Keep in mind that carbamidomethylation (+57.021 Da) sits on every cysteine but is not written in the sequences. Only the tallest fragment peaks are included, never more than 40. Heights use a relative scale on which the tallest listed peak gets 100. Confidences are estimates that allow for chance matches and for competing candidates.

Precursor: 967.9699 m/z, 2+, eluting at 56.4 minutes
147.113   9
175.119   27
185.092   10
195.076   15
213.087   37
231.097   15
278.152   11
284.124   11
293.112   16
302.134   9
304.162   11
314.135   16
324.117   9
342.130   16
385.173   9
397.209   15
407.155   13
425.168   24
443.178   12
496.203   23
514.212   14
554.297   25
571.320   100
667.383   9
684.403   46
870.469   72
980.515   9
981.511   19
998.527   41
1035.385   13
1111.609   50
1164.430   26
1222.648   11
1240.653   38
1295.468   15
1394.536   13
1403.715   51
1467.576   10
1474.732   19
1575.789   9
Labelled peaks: 175.119 y1, 304.162 y2, 571.320 y5, 684.403 y6, 870.469 y8, 998.527 y9, 1111.609 y10, 1240.653 y11, 1403.715 y12, 1575.789 y14, 231.097 b2, 554.297 y5-NH3, 667.383 y6-NH3, 980.515 y9-H2O, 1222.648 y11-H2O, 213.087 b2-H2O, 342.130 b3-H2O, 443.178 b4-H2O, 514.212 b5-H2O, 284.124 internal ETA-H2O, 293.112 internal YE, 302.134 internal ETA, 397.209 internal GELP
Putative peptide: ETETAYELQGELPGIER, probability 99%
PTMs: none | Elemental formula: C83H131N21O32 | Calculated monoisotopic mass: 1933.9269 Da | Mass error: -0.9 ppm | Intensity explained: 72% | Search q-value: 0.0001 | Source protein: 30 kDa heat shock protein (MMYC01_208588, A0A175VV99) | Precursor neutral mass: 1933.925 Da | Residues the ladder does not order: E1-T2, T4-A5, G10-E11, P13-I15

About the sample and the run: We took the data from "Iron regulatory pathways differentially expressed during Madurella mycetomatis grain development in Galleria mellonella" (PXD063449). The sample was obtained from Madurella mycetomatis. Recorded for this sample: strain: MM55; material: mycelia; treatment: iron limitation; time: 7 days; medium: iron-deplete yeast nitrogen base with glucose and glutamine, pH 6.5; extract: SDS lysate, FASP tryptic digest. Peptides were generated by digestion with trypsin. Mass spectrometer: Q Exactive. Fragmentation method: HCD.